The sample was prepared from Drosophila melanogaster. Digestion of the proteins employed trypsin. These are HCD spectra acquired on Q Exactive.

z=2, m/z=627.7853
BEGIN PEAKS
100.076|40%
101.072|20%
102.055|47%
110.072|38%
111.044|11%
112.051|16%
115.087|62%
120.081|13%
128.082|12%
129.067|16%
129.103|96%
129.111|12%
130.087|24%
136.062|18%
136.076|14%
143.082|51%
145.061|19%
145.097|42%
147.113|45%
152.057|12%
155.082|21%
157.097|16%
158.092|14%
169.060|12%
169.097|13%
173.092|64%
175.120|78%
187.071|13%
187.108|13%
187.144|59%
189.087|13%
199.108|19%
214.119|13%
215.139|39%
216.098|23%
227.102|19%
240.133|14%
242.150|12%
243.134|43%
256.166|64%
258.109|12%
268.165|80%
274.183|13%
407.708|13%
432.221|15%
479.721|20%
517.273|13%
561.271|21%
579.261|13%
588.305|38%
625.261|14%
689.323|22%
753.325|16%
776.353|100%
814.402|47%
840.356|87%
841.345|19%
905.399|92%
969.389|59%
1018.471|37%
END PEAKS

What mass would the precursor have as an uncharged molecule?
1253.556 Da. Working: subtract the proton mass 1.00728 from the m/z, then multiply by 2.

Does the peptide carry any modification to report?
Yes, the peptide carries oxidation on M10.

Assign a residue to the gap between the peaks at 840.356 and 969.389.
Here the gap is 129.033, a match for glutamate (E) with its residue mass of 129.043.

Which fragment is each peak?
* 175.120 = y1
* 625.261 = y5
* 753.325 = y6
* 840.356 = y7
* 969.389 = y8
* 173.092 = b2
* 158.092 = y1-NH3
* 432.221 = y4-CH4SO
* 689.323 = y6-CH4SO
* 776.353 = y7-CH4SO
* 905.399 = y8-CH4SO
* 155.082 = b2-H2O
* 268.165 = b3-H2O
* 145.097 = a2
* 101.072 = imm(Q)
* 102.055 = imm(E)

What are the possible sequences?
1) ATIESQESSM(+15.99)R: very high, 99%

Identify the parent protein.
RE68959p (CG31258, A8WHM0), residues 464 to 474; number of other genes with the same peptide: 1.